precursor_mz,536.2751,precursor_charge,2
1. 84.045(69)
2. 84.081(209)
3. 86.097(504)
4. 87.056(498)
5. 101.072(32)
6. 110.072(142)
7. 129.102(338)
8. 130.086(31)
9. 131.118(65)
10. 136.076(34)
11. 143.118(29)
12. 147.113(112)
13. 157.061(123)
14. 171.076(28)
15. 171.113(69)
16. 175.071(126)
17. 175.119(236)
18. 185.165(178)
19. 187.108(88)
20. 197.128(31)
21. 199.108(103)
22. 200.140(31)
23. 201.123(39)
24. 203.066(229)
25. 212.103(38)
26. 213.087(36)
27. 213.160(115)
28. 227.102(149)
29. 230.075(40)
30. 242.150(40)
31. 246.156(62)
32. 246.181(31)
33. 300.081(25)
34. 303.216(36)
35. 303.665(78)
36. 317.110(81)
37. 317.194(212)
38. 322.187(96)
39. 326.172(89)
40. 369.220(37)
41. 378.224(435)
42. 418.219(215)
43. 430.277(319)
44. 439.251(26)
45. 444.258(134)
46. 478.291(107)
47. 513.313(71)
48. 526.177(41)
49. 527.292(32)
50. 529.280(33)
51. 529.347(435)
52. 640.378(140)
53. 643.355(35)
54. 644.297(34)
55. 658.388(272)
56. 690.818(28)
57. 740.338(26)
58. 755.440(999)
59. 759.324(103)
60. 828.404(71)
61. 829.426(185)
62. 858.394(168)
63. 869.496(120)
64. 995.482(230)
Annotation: y1 +R 175.119; y2 +A 246.156; y3 +A 317.194; y4 +L 430.277; y5 +V 529.347; y6 +E 658.388; y7 +P 755.440; y7++ 378.224; b2 +SD 203.066; b3 +N 317.110; y6-H2O 640.378; y7-H2O++ 369.220; b3-NH3 300.081; b5-NH3 526.177; a2 175.071; VL-CO internal 185.165; PE-CO internal 199.108; NP internal 212.103; VL internal 213.160; PE internal 227.102; DN internal 230.075; PEV internal 326.172; E-H2O immonium 84.045; L/I immonium 86.097; N immonium 87.056
Likeliest peptide: SDNPEVLAAR [0.99]
Mods: none
Explained intensity: 62%
Cleavages seen: 8 of 9
Measured neutral mass: 1070.536 Da

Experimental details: The sample was obtained from Burkholderia sp. H5.7(2011). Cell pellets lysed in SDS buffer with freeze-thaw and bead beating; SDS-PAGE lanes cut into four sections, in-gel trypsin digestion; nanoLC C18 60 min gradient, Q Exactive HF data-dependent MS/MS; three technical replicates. The sample: strain: SRS-46; genome: SAMN08567954; material: cells; treatment: uranyl nitrate; dose: 1000 µM uranium; time: 1 day; medium: 4 M medium with 0.04% yeast extract. Proteolytic enzyme: trypsin.